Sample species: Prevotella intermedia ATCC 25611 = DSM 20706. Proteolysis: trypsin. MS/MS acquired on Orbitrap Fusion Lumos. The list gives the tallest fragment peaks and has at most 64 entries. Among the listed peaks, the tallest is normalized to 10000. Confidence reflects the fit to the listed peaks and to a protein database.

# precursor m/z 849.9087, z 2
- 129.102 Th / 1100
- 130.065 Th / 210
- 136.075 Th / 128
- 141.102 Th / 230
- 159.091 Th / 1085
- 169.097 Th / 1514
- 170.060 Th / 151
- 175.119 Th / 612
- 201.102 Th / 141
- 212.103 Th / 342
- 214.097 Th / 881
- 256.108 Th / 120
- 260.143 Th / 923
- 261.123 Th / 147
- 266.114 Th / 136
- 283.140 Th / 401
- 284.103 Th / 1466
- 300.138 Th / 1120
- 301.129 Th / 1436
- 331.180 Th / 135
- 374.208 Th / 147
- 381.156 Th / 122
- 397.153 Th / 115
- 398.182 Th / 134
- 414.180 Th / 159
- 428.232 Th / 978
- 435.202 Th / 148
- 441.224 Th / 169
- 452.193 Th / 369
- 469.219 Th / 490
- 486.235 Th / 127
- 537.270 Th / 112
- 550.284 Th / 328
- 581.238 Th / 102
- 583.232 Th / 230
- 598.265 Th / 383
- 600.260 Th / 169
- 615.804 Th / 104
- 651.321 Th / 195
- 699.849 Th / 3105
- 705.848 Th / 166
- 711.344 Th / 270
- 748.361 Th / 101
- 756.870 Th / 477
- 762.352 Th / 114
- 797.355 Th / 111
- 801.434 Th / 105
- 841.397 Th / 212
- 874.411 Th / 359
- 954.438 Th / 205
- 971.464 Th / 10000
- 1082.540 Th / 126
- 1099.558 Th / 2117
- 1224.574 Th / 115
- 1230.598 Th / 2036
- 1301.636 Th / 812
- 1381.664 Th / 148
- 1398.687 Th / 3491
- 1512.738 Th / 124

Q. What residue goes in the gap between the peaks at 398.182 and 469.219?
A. With a residue mass of 71.037, alanine (A) matches the gap of 71.037.

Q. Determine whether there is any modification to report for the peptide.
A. No, there is none to report.

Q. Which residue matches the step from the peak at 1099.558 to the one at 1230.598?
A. For a gap of 131.040, the match is methionine (M), with residue mass 131.040.

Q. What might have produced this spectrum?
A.
1. WNPAMKPYIYMER: 99%

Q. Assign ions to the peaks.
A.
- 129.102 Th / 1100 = ?
- 130.065 Th / 210 = ?
- 136.075 Th / 128 = imm(Y)
- 141.102 Th / 230 = internal PA-CO
- 159.091 Th / 1085 = imm(W)
- 169.097 Th / 1514 = internal PA
- 170.060 Th / 151 = ?
- 175.119 Th / 612 = y1+
- 201.102 Th / 141 = ?
- 212.103 Th / 342 = internal NP
- 214.097 Th / 881 = ?
- 256.108 Th / 120 = ?
- 260.143 Th / 923 = internal MK
- 261.123 Th / 147 = internal PY
- 266.114 Th / 136 = ?
- 283.140 Th / 401 = internal NPA
- 284.103 Th / 1466 = b2-NH3+
- 300.138 Th / 1120 = internal PAM
- 301.129 Th / 1436 = b2+
- 331.180 Th / 135 = internal AMK
- 374.208 Th / 147 = internal PYI
- 381.156 Th / 122 = b3-NH3+
- 397.153 Th / 115 = ?
- 398.182 Th / 134 = b3+
- 414.180 Th / 159 = internal NPAM
- 428.232 Th / 978 = internal PAMK
- 435.202 Th / 148 = y3+
- 441.224 Th / 169 = a4+
- 452.193 Th / 369 = b4-NH3+
- 469.219 Th / 490 = b4+
- 486.235 Th / 127 = y7++
- 537.270 Th / 112 = internal PYIY
- 550.284 Th / 328 = y8++
- 581.238 Th / 102 = y4-NH3+
- 583.232 Th / 230 = b5-NH3+
- 598.265 Th / 383 = y4+
- 600.260 Th / 169 = b5+
- 615.804 Th / 104 = y9++
- 651.321 Th / 195 = y10++
- 699.849 Th / 3105 = y11++
- 705.848 Th / 166 = ?
- 711.344 Th / 270 = y5+
- 748.361 Th / 101 = y12-NH3++
- 756.870 Th / 477 = y12++
- 762.352 Th / 114 = ?
- 797.355 Th / 111 = internal PYIYME
- 801.434 Th / 105 = ?
- 841.397 Th / 212 = parent-NH3++
- 874.411 Th / 359 = y6+
- 954.438 Th / 205 = y7-NH3+
- 971.464 Th / 10000 = y7+
- 1082.540 Th / 126 = y8-NH3+
- 1099.558 Th / 2117 = y8+
- 1224.574 Th / 115 = ?
- 1230.598 Th / 2036 = y9+
- 1301.636 Th / 812 = y10+
- 1381.664 Th / 148 = y11-NH3+
- 1398.687 Th / 3491 = y11+
- 1512.738 Th / 124 = y12+

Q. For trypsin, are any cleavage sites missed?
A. None.